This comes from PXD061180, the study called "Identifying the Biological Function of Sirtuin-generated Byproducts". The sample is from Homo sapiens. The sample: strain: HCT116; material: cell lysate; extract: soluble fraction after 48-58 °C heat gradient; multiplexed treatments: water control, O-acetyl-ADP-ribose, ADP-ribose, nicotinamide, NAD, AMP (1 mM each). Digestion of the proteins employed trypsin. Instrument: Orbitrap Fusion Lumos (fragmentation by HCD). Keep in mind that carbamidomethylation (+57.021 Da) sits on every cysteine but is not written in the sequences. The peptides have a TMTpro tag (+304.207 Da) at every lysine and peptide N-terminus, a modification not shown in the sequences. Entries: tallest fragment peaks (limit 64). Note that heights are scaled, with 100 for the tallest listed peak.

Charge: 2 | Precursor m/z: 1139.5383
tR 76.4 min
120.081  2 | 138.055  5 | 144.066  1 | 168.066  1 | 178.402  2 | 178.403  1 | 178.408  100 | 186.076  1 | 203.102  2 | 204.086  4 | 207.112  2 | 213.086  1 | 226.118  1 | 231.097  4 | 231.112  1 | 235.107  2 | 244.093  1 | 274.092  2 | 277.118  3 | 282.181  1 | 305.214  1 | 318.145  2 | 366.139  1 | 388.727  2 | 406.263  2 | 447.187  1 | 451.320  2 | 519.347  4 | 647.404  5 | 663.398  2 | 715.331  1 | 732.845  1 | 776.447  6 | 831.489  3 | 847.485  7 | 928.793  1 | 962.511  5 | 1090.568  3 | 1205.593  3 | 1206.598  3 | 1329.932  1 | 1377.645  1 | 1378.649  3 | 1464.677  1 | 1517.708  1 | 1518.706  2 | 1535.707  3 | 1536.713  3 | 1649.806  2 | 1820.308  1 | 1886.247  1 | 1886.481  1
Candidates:
- TIQEADQDGDSAISFTEF (99%)
Calculated mass: 2277.0609 Da | Precursor mass error: +0.5 ppm | Intensity explained: 26% | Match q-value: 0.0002 | Protein match: Calcineurin B homologous protein 1 (CHP1, Q99653) | Position in protein: 159-176 | Organism: Homo sapiens | Order taken from the database: G9-D10, I13-F18
Assignments:
* 406.26 = b1 +T
* 519.35 = b2 +I
* 647.40 = b3 +Q
* 776.45 = b4 +E
* 847.49 = b5 +A
* 962.51 = b6 +D
* 1090.57 = b7 +Q
* 1205.59 = b8 +D
* 1377.65 = b10 +GD
* 1464.68 = b11 +S
* 1535.71 = b12 +A
* 277.12 = y2-H2O
* 1517.71 = b12-H2O
* 120.08 = imm. F
* 305.21 = cleaved tag
* 1206.60 = b8 iso1
* 1518.71 = b12-H2O iso1
* 1536.71 = b12 iso1